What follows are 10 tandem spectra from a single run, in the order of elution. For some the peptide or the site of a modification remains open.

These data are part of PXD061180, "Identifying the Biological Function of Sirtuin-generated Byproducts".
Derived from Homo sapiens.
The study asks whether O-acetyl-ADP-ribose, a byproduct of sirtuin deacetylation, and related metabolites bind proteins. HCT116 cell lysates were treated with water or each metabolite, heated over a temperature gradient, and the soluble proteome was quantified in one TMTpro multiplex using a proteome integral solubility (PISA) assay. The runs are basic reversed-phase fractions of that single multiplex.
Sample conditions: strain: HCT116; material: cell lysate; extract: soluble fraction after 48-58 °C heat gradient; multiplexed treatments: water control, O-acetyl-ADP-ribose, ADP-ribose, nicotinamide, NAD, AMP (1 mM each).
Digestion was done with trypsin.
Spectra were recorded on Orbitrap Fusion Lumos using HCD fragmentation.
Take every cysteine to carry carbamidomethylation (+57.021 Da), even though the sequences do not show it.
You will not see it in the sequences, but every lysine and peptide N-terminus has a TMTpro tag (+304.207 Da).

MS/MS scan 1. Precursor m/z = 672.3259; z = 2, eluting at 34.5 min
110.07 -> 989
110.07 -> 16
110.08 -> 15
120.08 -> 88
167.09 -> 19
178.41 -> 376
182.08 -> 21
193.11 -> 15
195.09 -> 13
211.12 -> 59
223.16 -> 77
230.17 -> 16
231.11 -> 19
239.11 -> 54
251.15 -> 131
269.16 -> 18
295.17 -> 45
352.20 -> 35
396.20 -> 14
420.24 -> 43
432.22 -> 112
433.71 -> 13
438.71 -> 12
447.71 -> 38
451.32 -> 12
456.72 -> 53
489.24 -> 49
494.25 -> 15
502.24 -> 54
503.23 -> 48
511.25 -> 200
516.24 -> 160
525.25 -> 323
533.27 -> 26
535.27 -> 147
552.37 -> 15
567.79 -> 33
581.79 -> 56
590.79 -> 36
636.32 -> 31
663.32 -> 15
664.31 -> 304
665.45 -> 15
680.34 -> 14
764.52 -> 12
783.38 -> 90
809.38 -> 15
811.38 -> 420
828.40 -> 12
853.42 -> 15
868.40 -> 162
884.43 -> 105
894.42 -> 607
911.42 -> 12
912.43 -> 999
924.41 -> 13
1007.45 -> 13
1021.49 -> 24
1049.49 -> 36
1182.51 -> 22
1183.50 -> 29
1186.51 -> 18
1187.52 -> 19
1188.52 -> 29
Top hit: DDEFTHLY (prob. 0.99)
Molecular formula: C55[13C]7H87N11[15N]2O20 | Precursor mass error: +0.5 ppm | Neutral mass: 1342.637 Da
Marked peaks:
* 110.07 = H immonium
* 120.08 = F immonium
* 182.08 = y1
* 211.12 = int. TH-CO
* 223.16 = int. HL-CO
* 239.11 = int. TH
* 251.15 = int. HL
* 295.17 = y2
* 352.20 = int. THL
* 420.24 = b1
* 432.22 = y3
* 516.24 = b6-H2O++
* 525.25 = b6++
* 533.27 = y4
* 535.27 = b2
* 581.79 = b7++
* 636.32 = a3
* 663.32 = precursor-H2O++
* 664.31 = b3
* 680.34 = y5
* 783.38 = a4
* 809.38 = y6
* 811.38 = b4
* 884.43 = a5
* 894.42 = b5-H2O
* 912.43 = b5
* 924.41 = y7
* 1021.49 = a6
* 1049.49 = b6

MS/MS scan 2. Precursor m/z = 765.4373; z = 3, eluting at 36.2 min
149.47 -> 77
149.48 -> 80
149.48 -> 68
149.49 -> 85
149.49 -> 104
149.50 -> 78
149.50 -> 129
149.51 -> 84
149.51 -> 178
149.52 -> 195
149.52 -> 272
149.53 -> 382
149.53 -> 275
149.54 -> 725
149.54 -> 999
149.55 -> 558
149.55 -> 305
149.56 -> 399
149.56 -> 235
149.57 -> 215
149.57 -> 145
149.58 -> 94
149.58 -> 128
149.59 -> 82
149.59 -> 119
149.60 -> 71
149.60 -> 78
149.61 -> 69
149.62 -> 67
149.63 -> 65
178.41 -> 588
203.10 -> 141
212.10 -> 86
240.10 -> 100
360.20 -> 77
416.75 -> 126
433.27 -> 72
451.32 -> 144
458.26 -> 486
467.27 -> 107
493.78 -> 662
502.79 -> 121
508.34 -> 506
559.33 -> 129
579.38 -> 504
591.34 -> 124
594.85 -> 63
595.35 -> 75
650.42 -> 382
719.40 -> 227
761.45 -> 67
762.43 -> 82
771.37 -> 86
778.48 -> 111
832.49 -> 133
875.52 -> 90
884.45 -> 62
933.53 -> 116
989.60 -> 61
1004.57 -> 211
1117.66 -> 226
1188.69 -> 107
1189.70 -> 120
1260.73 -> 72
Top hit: QSAQLTALAAQ(+0.98)QQAAGK (prob. 0.55); or QSAQLTALAAQQ(+0.98)QAAGK (prob. 0.40)
Neutral mass: 2293.290 Da
Marked peaks (best match):
* 433.27 = b1
* 451.32 = y1
* 508.34 = y2
* 579.38 = y3
* 591.34 = b3
* 650.42 = y4
* 719.40 = b4
* 761.45 = y5-NH3
* 778.48 = y5
* 832.49 = b5
* 933.53 = b6
* 1004.57 = b7
* 1117.66 = b8
* 1188.69 = b9
* 1189.70 = b9 isotope

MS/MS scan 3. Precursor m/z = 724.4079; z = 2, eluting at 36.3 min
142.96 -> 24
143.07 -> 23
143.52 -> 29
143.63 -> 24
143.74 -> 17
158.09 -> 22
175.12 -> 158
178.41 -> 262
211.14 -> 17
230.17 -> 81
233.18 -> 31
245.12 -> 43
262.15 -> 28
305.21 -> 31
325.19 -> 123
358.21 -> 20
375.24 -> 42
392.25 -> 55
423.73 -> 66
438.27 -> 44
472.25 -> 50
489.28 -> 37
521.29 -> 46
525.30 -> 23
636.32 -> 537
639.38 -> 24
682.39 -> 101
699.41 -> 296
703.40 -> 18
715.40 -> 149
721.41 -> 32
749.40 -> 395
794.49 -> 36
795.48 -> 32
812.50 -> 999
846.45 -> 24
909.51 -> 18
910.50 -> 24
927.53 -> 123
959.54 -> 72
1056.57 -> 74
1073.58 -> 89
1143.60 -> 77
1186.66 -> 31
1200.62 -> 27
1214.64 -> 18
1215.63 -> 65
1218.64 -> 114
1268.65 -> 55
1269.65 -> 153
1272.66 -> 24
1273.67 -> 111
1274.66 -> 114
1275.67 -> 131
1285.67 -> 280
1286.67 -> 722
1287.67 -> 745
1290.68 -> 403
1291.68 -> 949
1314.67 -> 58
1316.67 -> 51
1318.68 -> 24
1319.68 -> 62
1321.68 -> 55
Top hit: SEDLPLNISR (prob. 0.50); or SEDIPLNLSR (prob. 0.50)
Neutral mass: 1446.801 Da
Marked peaks (best match):
* 158.09 = y1-NH3
* 175.12 = y1
* 211.14 = int. LP
* 245.12 = y2-NH3
* 262.15 = y2
* 305.21 = intact tag
* 325.19 = int. PLN
* 358.21 = y3-NH3
* 375.24 = y3
* 392.25 = b1
* 438.27 = int. LPLN
* 472.25 = y4-NH3
* 489.28 = y4
* 521.29 = b2
* 525.30 = int. PLNIS
* 636.32 = b3
* 682.39 = y6-NH3
* 699.41 = y6
* 715.40 = precursor-H2O++
* 721.41 = a4
* 749.40 = b4
* 794.49 = y7-H2O
* 795.48 = y7-NH3
* 812.50 = y7
* 846.45 = b5
* 909.51 = y8-H2O
* 910.50 = y8-NH3
* 927.53 = y8
* 959.54 = b6
* 1056.57 = y9
* 1073.58 = b7
* 1186.66 = b8

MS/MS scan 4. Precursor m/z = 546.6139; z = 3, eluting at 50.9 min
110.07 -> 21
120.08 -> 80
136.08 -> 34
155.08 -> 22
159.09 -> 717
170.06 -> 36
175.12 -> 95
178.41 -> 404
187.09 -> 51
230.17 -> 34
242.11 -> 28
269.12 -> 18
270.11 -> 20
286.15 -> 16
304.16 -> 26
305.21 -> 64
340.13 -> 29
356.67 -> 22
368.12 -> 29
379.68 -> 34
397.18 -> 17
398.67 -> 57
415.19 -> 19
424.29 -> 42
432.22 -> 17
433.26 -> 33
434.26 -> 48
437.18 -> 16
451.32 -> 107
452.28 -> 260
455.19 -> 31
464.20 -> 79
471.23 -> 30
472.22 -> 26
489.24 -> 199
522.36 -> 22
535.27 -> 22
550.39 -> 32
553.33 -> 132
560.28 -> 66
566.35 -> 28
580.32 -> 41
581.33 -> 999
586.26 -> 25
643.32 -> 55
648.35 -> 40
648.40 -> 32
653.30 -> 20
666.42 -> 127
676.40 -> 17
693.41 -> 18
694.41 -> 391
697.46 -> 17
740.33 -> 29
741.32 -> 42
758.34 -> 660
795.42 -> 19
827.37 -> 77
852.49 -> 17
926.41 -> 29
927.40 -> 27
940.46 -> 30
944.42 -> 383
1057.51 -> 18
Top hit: FEIWDT(-18.01)AGQER (prob. 0.75); or FEIWD(-18.01)TAGQER (prob. 0.10)
Neutral mass: 1636.820 Da
Marked peaks (best match):
* 120.08 = F immonium
* 155.08 = int. T(-18.01)A
* 159.09 = W immonium
* 175.12 = y1
* 270.11 = int. DT(-18.01)A
* 286.15 = y2-H2O
* 304.16 = y2
* 305.21 = intact tag
* 379.68 = y7++
* 415.19 = y3-NH3
* 424.29 = a1
* 432.22 = y3
* 452.28 = b1
* 464.20 = y8-NH3++
* 471.23 = y4-H2O
* 472.22 = y4-NH3
* 489.24 = y4
* 553.33 = a2
* 560.28 = y5
* 581.33 = b2
* 643.32 = y6
* 666.42 = a3
* 676.40 = b3-H2O
* 694.41 = b3
* 740.33 = y7-H2O
* 741.32 = y7-NH3
* 758.34 = y7
* 926.41 = y8-H2O
* 927.40 = y8-NH3
* 944.42 = y8
* 1057.51 = y9

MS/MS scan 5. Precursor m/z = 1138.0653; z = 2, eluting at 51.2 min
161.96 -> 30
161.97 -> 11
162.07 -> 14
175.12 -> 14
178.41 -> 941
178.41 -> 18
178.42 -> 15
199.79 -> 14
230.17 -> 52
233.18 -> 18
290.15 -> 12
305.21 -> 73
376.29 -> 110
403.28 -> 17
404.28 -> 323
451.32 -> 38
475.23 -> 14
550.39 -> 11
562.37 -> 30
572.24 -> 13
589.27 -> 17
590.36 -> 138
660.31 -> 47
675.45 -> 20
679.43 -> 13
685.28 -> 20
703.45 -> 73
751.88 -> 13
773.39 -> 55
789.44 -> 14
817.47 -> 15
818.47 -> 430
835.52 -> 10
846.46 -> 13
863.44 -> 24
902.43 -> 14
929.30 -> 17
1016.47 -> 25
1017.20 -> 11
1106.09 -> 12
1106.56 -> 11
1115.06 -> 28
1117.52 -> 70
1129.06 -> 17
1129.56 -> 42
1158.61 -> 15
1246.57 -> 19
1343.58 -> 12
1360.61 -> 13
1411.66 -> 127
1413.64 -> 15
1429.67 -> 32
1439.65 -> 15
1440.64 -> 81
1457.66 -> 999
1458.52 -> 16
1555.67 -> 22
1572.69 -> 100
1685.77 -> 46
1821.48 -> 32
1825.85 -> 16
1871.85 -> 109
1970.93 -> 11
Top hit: VWLDPNETNEIANANS(+27.99)R (prob. 0.90)
Molecular formula: C91[13C]7H152N26[15N]2O34 | Precursor mass error: -1.8 ppm | Neutral mass: 2274.116 Da
Marked peaks:
* 175.12 = y1
* 290.15 = y2
* 305.21 = intact tag
* 376.29 = a1
* 404.28 = b1
* 475.23 = y4
* 562.37 = a2
* 572.24 = y5-NH3
* 589.27 = y5
* 590.36 = b2
* 660.31 = y6
* 675.45 = a3
* 685.28 = int. PNETNE
* 703.45 = b3
* 773.39 = y7
* 818.47 = b4
* 902.43 = y8
* 1016.47 = y9
* 1117.52 = y10
* 1129.06 = precursor-H2O++
* 1129.56 = precursor-NH3++
* 1158.61 = b7
* 1246.57 = y11
* 1343.58 = y12-NH3
* 1360.61 = y12
* 1439.65 = y13-H2O
* 1440.64 = y13-NH3
* 1457.66 = y13
* 1555.67 = y14-NH3
* 1572.69 = y14
* 1685.77 = y15
* 1871.85 = y16

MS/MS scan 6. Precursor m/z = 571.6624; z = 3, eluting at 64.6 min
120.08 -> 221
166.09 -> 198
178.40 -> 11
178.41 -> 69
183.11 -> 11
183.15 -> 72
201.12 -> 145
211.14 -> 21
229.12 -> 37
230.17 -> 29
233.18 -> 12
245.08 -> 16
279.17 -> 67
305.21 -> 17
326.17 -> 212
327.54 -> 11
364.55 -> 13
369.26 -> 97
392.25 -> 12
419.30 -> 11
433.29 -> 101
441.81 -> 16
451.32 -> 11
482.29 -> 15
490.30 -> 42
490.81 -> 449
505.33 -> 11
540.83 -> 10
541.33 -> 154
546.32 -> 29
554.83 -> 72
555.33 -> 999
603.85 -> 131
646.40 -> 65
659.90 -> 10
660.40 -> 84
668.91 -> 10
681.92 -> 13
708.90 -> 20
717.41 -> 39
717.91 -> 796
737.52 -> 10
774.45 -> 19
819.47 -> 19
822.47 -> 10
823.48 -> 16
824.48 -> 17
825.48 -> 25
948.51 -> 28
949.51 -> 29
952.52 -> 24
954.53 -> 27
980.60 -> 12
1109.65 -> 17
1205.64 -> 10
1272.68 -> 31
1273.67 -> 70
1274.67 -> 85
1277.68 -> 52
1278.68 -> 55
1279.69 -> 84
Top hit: KQDEPIDLF (prob. 0.99)
Molecular formula: C66[13C]14H127N13[15N]4O23 | Precursor mass error: +0.7 ppm | Neutral mass: 1711.965 Da
Marked peaks:
* 120.08 = F immonium
* 166.09 = y1
* 183.15 = int. PI-CO
* 201.12 = int. ID-CO
* 211.14 = int. PI
* 229.12 = int. ID
* 245.08 = int. DE
* 279.17 = y2
* 305.21 = intact tag
* 326.17 = int. PID
* 369.26 = b1++
* 433.29 = b2++
* 482.29 = b3-NH3++
* 490.81 = b3++
* 546.32 = b4-H2O++
* 555.33 = b4++
* 603.85 = b5++
* 660.40 = b6++
* 708.90 = b7-H2O++
* 717.91 = b7++
* 737.52 = b1
* 774.45 = b8++
* 980.60 = b3
* 1109.65 = b4

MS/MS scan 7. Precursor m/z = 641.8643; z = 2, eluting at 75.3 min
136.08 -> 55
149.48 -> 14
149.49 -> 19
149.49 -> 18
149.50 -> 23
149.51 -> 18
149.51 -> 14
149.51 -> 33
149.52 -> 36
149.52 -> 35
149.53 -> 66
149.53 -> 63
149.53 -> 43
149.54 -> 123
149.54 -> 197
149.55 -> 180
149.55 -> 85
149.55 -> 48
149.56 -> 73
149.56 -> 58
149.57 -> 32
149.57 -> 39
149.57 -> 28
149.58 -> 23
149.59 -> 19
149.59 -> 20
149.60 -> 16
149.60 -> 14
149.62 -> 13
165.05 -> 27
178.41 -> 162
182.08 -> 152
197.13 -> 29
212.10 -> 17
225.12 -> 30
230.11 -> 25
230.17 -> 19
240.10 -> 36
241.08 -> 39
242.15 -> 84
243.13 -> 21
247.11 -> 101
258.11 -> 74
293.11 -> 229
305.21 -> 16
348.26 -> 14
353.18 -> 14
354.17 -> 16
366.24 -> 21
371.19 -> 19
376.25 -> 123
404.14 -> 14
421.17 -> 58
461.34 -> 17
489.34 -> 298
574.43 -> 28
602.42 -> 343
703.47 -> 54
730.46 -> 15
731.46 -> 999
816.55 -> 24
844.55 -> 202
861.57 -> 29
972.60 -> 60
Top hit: ALLELQEY (prob. 0.99)
Molecular formula: C53[13C]7H96N10[15N]2O18 | Precursor mass error: -0.0 ppm | Neutral mass: 1281.714 Da
Marked peaks:
* 136.08 = Y immonium
* 182.08 = y1
* 225.12 = int. LE-H2O
* 230.11 = int. QE-CO
* 240.10 = int. QE-H2O
* 242.15 = int. LQ
* 243.13 = int. LE
* 258.11 = int. QE
* 293.11 = y2-H2O
* 305.21 = intact tag
* 348.26 = a1
* 353.18 = int. ELQ-H2O
* 371.19 = int. ELQ
* 376.25 = b1
* 421.17 = y3-H2O
* 461.34 = a2
* 489.34 = b2
* 574.43 = a3
* 602.42 = b3
* 703.47 = a4
* 731.46 = b4
* 816.55 = a5
* 844.55 = b5
* 972.60 = b6

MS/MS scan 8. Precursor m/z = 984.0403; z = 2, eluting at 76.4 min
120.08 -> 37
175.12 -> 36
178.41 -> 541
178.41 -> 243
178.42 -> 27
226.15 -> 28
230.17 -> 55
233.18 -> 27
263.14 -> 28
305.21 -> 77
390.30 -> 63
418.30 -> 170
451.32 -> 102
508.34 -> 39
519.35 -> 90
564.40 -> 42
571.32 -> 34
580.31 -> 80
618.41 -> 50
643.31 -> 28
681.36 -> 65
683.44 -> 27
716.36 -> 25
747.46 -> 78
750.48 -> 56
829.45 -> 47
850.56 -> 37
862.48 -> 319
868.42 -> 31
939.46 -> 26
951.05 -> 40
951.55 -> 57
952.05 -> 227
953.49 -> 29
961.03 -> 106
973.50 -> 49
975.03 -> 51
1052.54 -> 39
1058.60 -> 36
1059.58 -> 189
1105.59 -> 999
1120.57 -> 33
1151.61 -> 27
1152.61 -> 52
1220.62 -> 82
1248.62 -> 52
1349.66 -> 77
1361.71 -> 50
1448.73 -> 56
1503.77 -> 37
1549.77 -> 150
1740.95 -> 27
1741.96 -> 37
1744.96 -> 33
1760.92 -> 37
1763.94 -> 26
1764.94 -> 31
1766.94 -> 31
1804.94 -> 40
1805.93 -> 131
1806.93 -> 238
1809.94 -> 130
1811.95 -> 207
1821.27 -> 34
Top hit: LTVEDPVTVEYIT(+27.99)R (prob. 0.70); or LTVEDPVT(+27.99)VEYITR (prob. 0.20)
Neutral mass: 1966.066 Da
Marked peaks (best match):
* 175.12 = y1
* 305.21 = intact tag
* 390.30 = a1
* 418.30 = b1
* 519.35 = b2
* 580.31 = y4
* 618.41 = b3
* 716.36 = y12-NH3++
* 747.46 = b4
* 862.48 = b5
* 975.03 = precursor-H2O++
* 1058.60 = b7
* 1105.59 = y9
* 1220.62 = y10
* 1349.66 = y11
* 1448.73 = y12
* 1549.77 = y13

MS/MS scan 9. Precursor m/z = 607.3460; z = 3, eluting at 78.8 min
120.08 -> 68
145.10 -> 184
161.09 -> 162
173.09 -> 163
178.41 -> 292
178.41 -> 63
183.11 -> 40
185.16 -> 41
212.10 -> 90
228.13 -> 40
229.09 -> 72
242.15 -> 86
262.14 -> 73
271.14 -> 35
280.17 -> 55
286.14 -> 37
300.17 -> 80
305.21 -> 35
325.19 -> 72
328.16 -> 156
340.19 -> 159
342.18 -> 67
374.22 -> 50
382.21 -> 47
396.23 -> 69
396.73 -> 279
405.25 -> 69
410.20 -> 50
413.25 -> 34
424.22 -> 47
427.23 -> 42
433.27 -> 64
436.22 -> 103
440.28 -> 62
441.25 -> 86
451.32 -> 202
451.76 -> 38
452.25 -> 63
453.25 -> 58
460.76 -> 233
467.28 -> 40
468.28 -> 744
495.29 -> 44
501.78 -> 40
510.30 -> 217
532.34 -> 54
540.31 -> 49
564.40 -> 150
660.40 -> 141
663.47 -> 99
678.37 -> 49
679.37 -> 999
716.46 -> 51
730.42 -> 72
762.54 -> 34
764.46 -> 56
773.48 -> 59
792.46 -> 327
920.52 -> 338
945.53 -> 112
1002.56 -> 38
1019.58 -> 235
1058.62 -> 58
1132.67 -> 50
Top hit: YPNLQVIGGNVVTAA (prob. 0.99)
Molecular formula: C76[13C]7H135N19[15N]2O24 | Precursor mass error: -0.1 ppm | Neutral mass: 1819.016 Da
Marked peaks:
* 161.09 = y2
* 228.13 = int. IGG
* 229.09 = int. GGN
* 262.14 = y3
* 271.14 = int. GNV
* 305.21 = intact tag
* 325.19 = int. PNL
* 328.16 = int. GGNV
* 342.18 = int. IGGN
* 440.28 = a1
* 453.25 = int. PNLQ
* 468.28 = b1
* 679.37 = b3
* 764.46 = a4
* 792.46 = b4
* 920.52 = b5
* 1002.56 = b6-NH3
* 1019.58 = b6
* 1132.67 = b7

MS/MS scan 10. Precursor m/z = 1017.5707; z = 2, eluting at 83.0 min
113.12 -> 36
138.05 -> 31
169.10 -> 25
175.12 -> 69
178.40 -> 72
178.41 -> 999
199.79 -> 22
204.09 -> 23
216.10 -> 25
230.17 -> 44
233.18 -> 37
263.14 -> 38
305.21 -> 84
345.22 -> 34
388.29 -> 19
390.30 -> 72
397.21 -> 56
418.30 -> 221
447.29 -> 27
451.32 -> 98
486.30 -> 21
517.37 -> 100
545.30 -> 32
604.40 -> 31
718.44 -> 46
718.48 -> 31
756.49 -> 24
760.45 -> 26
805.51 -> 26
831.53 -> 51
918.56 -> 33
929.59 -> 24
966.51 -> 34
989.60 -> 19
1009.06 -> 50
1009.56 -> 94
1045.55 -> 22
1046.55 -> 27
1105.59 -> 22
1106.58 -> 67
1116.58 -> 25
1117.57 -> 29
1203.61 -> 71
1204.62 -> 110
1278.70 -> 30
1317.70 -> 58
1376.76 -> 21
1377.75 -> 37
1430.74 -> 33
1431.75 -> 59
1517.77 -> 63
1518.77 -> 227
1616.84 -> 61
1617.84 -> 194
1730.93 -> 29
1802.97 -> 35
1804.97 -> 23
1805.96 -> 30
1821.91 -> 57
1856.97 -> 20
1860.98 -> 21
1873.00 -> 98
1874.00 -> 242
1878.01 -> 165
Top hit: LVSNISACQVIAEAVR (prob. 0.99)
Molecular formula: C81[13C]7H153N23[15N]2O27S | Precursor mass error: +0.2 ppm | Neutral mass: 2033.127 Da
Marked peaks:
* 175.12 = y1
* 305.21 = intact tag
* 345.22 = y3
* 390.30 = a1
* 418.30 = b1
* 517.37 = b2
* 545.30 = y5
* 604.40 = b3
* 718.44 = b4
* 831.53 = b5
* 918.56 = b6
* 989.60 = b7
* 1009.06 = precursor-NH3++
* 1009.56 = precursor-NH3++ isotope
* 1045.55 = y9
* 1046.55 = y9 isotope
* 1116.58 = y10
* 1117.57 = y10 isotope
* 1203.61 = y11
* 1376.76 = b10
* 1430.74 = y13
* 1517.77 = y14
* 1616.84 = y15